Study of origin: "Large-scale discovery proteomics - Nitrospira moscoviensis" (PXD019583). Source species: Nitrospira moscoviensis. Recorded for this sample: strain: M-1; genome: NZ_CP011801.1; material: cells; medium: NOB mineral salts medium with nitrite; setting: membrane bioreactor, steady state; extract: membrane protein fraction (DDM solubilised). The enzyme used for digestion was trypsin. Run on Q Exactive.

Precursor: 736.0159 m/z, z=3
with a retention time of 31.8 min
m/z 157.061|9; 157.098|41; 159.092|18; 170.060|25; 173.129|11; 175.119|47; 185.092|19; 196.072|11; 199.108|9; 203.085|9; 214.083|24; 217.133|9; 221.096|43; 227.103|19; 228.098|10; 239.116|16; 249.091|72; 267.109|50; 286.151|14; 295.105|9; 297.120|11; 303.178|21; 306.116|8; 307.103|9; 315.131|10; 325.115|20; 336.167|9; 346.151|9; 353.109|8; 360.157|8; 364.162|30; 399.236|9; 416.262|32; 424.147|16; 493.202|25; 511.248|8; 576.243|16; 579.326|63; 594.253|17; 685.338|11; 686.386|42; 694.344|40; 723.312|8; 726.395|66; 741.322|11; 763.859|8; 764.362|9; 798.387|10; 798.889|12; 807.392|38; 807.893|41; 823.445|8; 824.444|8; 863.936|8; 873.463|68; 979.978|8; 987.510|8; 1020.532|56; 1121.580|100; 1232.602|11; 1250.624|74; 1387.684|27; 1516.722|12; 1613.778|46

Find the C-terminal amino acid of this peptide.
Arginine [R].

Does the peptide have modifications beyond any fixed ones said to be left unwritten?
Yes. On the peptide: oxidation on M1.

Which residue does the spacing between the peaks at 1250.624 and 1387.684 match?
The peaks are 137.060 apart, matching histidine (H) with residue mass 137.059.

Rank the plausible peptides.
  M[Oxidation]TGSSLPEHETFFFYLQR - confident, 99%

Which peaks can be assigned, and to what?
y1 at 175.119, b2-CH4SO at 185.092, int(PE-CO) at 199.108, a2 at 221.096, int(PE) at 227.103, int(EH-CO) at 239.116, b2 at 249.091, int(EH) at 267.109, y2-NH3 at 286.151, y2 at 303.178, b3 at 306.116, int(PEH-H2O) at 346.151, int(PEH) at 364.162, y3-NH3 at 399.236, y3 at 416.262, int(PEHE) at 493.202, y4 at 579.326, int(PEHET) at 594.253, y10-H2O++ at 685.338, y10++ at 694.344, y5 at 726.395, int(PEHETF) at 741.322, y12-H2O++ at 798.387, y12-H2O++ isotope at 798.889, y12++ at 807.392, y12++ isotope at 807.893, y13++ at 863.936, y6 at 873.463, y7 at 1020.532, y8 at 1121.580, y9-H2O at 1232.602, y9 at 1250.624, y10 at 1387.684, y11 at 1516.722, y12 at 1613.778

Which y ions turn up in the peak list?
y1, y2, y3, y4, y5, y6, y7, y8, y9, y10, y11, y12 and y13.

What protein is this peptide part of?
Putative Nitrite oxidoreductase, beta subunit (NITMOv2_4027, A0A0K2GHK9), residues 167 to 184 (shared; other genes: 4).

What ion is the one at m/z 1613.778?
m/z 1613.778 represents y12, namely the last 12 residues (PEHETFFFYLQR), charge 1+.